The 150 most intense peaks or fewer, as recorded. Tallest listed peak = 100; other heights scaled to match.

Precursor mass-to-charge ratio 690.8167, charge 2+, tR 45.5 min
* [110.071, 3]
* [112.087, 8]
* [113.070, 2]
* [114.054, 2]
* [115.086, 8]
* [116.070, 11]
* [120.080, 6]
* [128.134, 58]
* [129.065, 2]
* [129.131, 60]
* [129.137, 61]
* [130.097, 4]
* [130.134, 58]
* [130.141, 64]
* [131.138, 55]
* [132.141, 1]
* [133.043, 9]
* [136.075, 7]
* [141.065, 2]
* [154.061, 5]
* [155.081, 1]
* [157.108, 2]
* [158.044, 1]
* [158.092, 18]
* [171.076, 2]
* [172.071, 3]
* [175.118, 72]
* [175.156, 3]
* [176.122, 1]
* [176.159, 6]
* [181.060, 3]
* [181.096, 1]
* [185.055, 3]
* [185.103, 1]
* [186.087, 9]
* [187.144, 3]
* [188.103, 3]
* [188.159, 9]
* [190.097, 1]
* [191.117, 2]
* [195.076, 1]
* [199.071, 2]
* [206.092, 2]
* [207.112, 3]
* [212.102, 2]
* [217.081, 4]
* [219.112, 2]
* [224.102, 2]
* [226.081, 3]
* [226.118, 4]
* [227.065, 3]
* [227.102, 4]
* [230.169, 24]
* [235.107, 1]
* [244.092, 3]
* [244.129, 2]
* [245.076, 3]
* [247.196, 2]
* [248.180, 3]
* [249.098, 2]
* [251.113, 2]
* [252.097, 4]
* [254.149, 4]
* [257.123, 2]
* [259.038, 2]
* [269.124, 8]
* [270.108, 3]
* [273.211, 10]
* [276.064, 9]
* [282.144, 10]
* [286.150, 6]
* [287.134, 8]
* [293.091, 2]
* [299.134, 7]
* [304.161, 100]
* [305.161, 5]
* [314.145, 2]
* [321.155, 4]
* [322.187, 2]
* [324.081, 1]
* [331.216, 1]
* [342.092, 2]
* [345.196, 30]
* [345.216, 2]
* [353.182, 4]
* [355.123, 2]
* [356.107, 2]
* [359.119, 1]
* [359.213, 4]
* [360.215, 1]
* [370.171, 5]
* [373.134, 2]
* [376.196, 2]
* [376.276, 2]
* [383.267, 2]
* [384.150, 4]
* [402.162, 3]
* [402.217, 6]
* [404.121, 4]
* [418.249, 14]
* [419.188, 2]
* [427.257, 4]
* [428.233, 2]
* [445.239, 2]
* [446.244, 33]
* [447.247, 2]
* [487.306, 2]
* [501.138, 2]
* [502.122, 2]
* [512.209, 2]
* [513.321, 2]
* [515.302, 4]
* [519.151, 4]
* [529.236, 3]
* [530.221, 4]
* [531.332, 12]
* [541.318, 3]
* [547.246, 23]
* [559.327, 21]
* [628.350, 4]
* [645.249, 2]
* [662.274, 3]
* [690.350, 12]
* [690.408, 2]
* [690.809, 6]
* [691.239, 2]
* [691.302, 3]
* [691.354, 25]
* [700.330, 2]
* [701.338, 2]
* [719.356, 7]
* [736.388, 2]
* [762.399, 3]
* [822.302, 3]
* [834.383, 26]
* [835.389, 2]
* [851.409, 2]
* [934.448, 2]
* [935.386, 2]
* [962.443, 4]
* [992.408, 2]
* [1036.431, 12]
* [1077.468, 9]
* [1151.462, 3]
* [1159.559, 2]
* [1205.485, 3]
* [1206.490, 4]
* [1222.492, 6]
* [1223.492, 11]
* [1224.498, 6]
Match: [TMT6plex]-DTIC[Carbamidomethyl]N[Deamidated]QDER (99%)
Formula: C51[13C]4H90N15[15N]O23S
Mass error: -0.1 ppm
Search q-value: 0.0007
Protein: Coronin-1C (CORO1C, Q9ULV4)
Species: Homo sapiens
Residues the ladder does not order: none
Peak annotations: 112.087 (Imm-R-NH3), 128.134 (reporter), 129.131 (reporter), 129.137 (reporter), 130.134 (reporter), 130.141 (reporter), 131.138 (reporter), 132.141 (reporter M+1), 133.043 (Imm-C(cam)), 157.108 (y(1)-H2O), 158.092 (y(1)-NH3), 175.118 (y(1)), 176.122 (y(1) M+1), 217.081 (internal DE-CO), 227.065 (internal DE-H2O), 230.169 (tag ion), 244.092 (internal N[Deamidated]Q), 245.076 (internal DE), 276.064 (internal C[Carbamidomethyl]N[Deamidated]), 286.150 (y(2)-H2O), 287.134 (y(2)-NH3), 304.161 (y(2)), 305.161 (y(2) M+1), 345.196 (b(1)), 355.123 (internal QDE-H2O), 359.119 (internal N[Deamidated]QD), 373.134 (internal QDE), 402.162 (y(3)-NH3), 404.121 (internal C[Carbamidomethyl]N[Deamidated]Q), 418.249 (a(2)), 419.188 (y(3)), 428.233 (b(2)-H2O), 446.244 (b(2)), 447.247 (b(2) M+1), 519.151 (internal C[Carbamidomethyl]N[Deamidated]QD), 529.236 (y(4)-H2O), 530.221 (y(4)-NH3), 531.332 (a(3)), 541.318 (b(3)-H2O), 547.246 (y(4)), 559.327 (b(3)), 645.249 (y(5)-NH3), 662.274 (y(5)), 719.356 (b(4)), 822.302 (y(6)), 834.383 (b(5)), 835.389 (b(5) M+1), 934.448 (a(6)), 935.386 (y(7)), 962.443 (b(6)), 1036.431 (y(8)), 1077.468 (b(7))

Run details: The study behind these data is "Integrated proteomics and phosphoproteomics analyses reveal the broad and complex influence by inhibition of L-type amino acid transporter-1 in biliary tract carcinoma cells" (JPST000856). Sample origin: Homo sapiens. Sample details: strain: KKU-213; material: biliary tract cancer cells; extract: whole proteome. Enzyme used for proteolysis: trypsin. The instrument used was Q Exactive.